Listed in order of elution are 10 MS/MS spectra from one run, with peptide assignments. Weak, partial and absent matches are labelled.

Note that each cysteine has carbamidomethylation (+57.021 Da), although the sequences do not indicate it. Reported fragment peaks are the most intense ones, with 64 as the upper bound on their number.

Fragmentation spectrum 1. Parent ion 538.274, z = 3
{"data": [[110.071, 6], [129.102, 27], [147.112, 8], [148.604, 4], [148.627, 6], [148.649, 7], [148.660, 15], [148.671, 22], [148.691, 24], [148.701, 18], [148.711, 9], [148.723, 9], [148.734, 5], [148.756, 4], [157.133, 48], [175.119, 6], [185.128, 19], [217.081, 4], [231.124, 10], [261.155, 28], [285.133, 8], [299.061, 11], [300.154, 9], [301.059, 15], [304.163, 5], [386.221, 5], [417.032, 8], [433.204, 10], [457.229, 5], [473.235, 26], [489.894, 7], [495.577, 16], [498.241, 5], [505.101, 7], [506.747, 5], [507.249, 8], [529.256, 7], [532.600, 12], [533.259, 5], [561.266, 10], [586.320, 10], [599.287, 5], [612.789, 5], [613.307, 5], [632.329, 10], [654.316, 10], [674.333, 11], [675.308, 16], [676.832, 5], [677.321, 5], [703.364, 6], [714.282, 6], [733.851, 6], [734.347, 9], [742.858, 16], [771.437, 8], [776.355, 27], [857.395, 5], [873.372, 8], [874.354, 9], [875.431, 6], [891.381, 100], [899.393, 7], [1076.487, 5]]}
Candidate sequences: {"KHFEANN(+0.98)GKLPDNK": "probable", "KHFEAN(+0.98)NGKLPDNK": "unlikely"}
Cleavages seen: 9 of 13 | Taxon: Homo sapiens
Assigned peaks, taking the likeliest candidate:
147.112 → y1
261.155 → y2
473.235 → y4
586.320 → y5
771.437 → y7
386.221 → y7^2
674.333 → y12^2
742.858 → y13^2
495.577 → y13^3
613.307 → b5
899.393 → b8
676.832 → b12^2
733.851 → b13^2
129.102 → y1-H2O
734.347 → y13-NH3^2
532.600 → parent-NH3^3
110.071 → imm(H)

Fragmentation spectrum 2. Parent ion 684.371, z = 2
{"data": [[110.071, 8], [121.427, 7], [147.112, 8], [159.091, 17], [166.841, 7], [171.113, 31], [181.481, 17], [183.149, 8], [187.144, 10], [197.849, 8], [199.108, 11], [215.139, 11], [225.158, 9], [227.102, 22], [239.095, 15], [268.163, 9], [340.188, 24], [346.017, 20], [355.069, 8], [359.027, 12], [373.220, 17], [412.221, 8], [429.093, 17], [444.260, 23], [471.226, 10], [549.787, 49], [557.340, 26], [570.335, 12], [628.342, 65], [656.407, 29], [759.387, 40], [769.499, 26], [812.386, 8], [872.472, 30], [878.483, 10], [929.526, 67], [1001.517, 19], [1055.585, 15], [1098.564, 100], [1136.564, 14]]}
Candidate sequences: {"VAVPEIMPELNR": "confident"}
Cleavages seen: 6 of 11 | Taxon: Homo sapiens | Peptide ends: one end was not made by the enzyme
Assigned peaks:
628.342 → y5
759.387 → y6
872.472 → y7
1001.517 → y8
1098.564 → y9
549.787 → y9^2
171.113 → b2
340.188 → int PEI
471.226 → int PEIM

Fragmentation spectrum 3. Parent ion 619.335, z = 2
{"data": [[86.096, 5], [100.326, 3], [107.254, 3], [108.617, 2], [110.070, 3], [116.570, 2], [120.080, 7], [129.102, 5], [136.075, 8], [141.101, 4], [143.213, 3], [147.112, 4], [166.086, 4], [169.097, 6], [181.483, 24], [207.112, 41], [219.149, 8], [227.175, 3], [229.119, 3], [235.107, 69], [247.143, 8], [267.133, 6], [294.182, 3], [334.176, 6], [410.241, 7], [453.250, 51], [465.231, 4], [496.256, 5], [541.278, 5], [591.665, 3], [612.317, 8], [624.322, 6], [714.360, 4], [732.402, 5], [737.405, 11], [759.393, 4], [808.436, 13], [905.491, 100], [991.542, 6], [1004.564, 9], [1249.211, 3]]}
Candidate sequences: {"VFMKPGLPTTF": "likely"}
Assigned peaks:
166.086 → y1
267.133 → y2
465.231 → y4
732.402 → y7
991.542 → y9
247.143 → b2
219.149 → a2
86.096 → imm(L/I)
120.080 → imm(F)

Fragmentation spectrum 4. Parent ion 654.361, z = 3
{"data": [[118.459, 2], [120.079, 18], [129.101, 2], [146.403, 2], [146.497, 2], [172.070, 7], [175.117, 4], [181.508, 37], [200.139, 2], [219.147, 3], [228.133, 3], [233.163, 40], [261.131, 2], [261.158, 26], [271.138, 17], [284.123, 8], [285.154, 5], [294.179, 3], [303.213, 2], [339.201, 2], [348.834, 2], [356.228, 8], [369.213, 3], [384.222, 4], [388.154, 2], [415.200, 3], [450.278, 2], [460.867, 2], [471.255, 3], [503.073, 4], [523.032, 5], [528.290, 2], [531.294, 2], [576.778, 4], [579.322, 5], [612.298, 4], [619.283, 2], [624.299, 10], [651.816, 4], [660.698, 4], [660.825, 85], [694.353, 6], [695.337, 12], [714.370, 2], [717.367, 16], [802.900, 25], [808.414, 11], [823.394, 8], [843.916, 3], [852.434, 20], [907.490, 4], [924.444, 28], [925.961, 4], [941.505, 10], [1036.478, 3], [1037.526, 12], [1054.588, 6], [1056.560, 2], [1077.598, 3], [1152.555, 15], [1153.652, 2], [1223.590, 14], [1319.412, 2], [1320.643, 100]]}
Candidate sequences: {"ISGDKVNVAGLVLAGSADFK": "probable"}
Cleavages seen: 8 of 19 | Taxon: Homo sapiens | Peptide ends: one end was not made by the enzyme
Assigned peaks:
294.179 → y2
624.299 → y6
695.337 → y7
808.414 → y8
907.490 → y9
1077.598 → y11
714.370 → b7
941.505 → b10
471.255 → b10^2
1054.588 → b11
1153.652 → b12
129.101 → y1-H2O
120.079 → imm(F)

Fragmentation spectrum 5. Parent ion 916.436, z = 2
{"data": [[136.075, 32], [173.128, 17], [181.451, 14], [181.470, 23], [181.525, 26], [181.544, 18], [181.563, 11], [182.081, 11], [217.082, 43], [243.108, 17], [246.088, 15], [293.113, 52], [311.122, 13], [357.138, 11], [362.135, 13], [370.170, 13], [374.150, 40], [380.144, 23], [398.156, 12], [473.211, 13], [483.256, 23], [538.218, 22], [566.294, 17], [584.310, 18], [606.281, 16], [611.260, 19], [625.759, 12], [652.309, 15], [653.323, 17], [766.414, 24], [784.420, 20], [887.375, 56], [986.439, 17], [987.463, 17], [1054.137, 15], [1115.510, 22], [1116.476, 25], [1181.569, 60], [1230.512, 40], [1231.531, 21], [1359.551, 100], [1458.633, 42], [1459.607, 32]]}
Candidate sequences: {"YESSALPSGQLTSLSEY": "probable"}
Cleavages seen: 7 of 16 | Taxon: Homo sapiens | Peptide ends: one end was not made by the enzyme
Assigned peaks:
182.081 → y1
311.122 → y2
398.156 → y3
1181.569 → y11
293.113 → b2
380.144 → b3
538.218 → b5
362.135 → b3-H2O
370.170 → int PSGQ
483.256 → int PSGQL
136.075 → imm(Y)

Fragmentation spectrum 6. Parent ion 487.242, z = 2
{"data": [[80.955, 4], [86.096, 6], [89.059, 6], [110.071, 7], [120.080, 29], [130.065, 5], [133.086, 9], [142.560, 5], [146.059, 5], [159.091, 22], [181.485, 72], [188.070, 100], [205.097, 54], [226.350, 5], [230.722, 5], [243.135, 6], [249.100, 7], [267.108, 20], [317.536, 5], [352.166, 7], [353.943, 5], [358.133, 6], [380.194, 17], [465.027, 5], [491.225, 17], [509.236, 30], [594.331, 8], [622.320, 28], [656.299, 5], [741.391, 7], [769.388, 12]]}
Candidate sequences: {"EHLELFW": "confident"}
Cleavages seen: 5 of 6 | Peptide ends: one end was not made by the enzyme
Assigned peaks:
205.097 → y1
352.166 → y2
267.108 → b2
380.194 → b3
509.236 → b4
622.320 → b5
769.388 → b6
249.100 → b2-H2O
491.225 → b4-H2O
741.391 → a6
243.135 → int LE
86.096 → imm(L/I)
110.071 → imm(H)
120.080 → imm(F)
159.091 → imm(W)

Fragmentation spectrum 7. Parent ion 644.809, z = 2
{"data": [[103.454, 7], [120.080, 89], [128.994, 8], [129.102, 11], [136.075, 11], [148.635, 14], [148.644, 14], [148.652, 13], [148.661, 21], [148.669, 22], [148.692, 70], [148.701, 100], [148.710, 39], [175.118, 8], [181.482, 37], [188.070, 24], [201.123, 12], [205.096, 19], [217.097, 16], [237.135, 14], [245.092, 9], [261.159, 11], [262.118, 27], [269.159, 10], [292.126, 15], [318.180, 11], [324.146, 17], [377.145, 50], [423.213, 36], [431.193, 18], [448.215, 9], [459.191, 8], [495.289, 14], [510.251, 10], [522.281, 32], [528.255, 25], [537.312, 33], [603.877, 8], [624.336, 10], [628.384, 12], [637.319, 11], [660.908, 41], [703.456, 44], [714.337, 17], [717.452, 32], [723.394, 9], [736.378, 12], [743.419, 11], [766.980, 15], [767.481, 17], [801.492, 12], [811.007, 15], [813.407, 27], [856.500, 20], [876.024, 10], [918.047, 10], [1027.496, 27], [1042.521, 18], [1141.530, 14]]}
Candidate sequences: {"FNDVVWHVSW": "confident"}
Cleavages seen: 8 of 9 | Taxon: Homo sapiens | Peptide ends: one end was not made by the enzyme
Assigned peaks:
205.096 → y1
292.126 → y2
528.255 → y4
714.337 → y5
813.407 → y6
1027.496 → y8
1141.530 → y9
262.118 → b2
377.145 → b3
510.251 → y4-H2O
245.092 → b2-NH3
459.191 → b4-NH3
423.213 → int VWH
522.281 → int VVWH
120.080 → imm(F)

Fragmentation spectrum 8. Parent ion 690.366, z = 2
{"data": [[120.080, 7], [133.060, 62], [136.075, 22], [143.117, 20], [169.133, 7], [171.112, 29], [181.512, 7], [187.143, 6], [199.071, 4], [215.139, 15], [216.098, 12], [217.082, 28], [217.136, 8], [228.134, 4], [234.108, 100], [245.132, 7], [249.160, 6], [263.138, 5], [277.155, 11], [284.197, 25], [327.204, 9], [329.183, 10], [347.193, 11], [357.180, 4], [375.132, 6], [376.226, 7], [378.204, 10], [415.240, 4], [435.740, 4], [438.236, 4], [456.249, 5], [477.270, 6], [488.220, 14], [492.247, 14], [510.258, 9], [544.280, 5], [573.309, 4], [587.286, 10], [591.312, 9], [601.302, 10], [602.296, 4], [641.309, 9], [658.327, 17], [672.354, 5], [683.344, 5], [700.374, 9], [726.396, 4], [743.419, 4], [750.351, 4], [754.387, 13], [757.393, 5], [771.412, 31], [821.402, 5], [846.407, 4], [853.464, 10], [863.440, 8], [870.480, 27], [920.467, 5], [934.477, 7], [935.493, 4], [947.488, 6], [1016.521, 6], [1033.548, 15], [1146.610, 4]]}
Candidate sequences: {"AVLMENIVYLTN": "confident"}
Cleavages seen: 10 of 11 | Taxon: Homo sapiens | Peptide ends: one end was not made by the enzyme
Assigned peaks:
133.060 → y1
234.108 → y2
347.193 → y3
510.258 → y4
171.112 → b2
284.197 → b3
415.240 → b4
544.280 → b5
658.327 → b6
771.412 → b7
870.480 → b8
1033.548 → b9
1146.610 → b10
216.098 → y2-H2O
217.082 → y2-NH3
329.183 → y3-H2O
492.247 → y4-H2O
591.312 → y5-H2O
947.488 → y8-H2O
754.387 → b7-NH3
853.464 → b8-NH3
1016.521 → b9-NH3
143.117 → a2
743.419 → a7
187.143 → int LT-CO
215.139 → int LT
217.136 → int LM-CO
228.134 → int NI
245.132 → int LM
249.160 → int YL-CO
263.138 → int VY
277.155 → int YL
327.204 → int NIV
357.180 → int ENI
375.132 → int MEN
376.226 → int IVY
378.204 → int YLT
456.249 → int ENIV
477.270 → int VYLT
488.220 → int LMEN
136.075 → imm(Y)

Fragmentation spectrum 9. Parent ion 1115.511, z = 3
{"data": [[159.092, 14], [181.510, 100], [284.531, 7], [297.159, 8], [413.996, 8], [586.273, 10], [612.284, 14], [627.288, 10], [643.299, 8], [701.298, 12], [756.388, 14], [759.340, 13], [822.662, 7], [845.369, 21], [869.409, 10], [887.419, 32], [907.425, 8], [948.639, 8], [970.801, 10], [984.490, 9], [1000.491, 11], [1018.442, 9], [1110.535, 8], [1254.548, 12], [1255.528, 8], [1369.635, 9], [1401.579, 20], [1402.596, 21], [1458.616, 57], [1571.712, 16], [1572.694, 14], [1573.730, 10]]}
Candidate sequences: {"IAGTNAEVMPAQWEFQIGPCEGISMGDHLW": "probable"}
Cleavages seen: 9 of 29 | Taxon: Homo sapiens | Peptide ends: one end was not made by the enzyme
Assigned peaks:
627.288 → y5
845.369 → y7
1401.579 → y12
701.298 → y12^2
1458.616 → y13
1571.712 → y14
756.388 → b8
887.419 → b9
984.490 → b10
1369.635 → b13
869.409 → b9-H2O
759.340 → int PAQWEF
159.092 → imm(W)

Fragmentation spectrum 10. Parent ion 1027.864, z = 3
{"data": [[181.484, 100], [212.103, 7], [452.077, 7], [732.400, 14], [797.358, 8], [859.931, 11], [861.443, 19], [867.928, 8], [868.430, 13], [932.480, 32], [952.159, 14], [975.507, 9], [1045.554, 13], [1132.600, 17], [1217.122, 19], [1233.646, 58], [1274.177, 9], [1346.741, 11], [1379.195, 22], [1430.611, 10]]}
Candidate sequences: {"IGGPPNICLDRLENWITSLAESQLQTR": "probable"}
Cleavages seen: 10 of 26 | Taxon: Homo sapiens | Peptide ends: one end was not made by the enzyme
Assigned peaks:
732.400 → y6
861.443 → y7
932.480 → y8
1045.554 → y9
1132.600 → y10
1233.646 → y11
1346.741 → y12
1217.122 → y20^2
1379.195 → y23^2
952.159 → y24^3
868.430 → b15^2
975.507 → b17^2
859.931 → b15-NH3^2
212.103 → int PN

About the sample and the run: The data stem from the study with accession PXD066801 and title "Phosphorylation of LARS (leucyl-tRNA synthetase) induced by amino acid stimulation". Sample from Homo sapiens. The study asks which post-translational modifications leucyl-tRNA synthetase (LARS) acquires when cells are stimulated with amino acids, linked to its lysosomal, mTORC1-activating role. FLAG-tagged LARS expressed in HEK293T cells was affinity-purified after 24 h amino acid starvation or after 1 h amino acid restimulation, and the LARS gel band was analysed for phosphorylation. Recorded for this sample: strain: HEK293T; material: cells; genotype: overexpression of FLAG-tagged LARS; extract: anti-FLAG affinity purification, in-gel digest of LARS band. Protein cleavage by trypsin. Acquisition was done on Orbitrap Eclipse.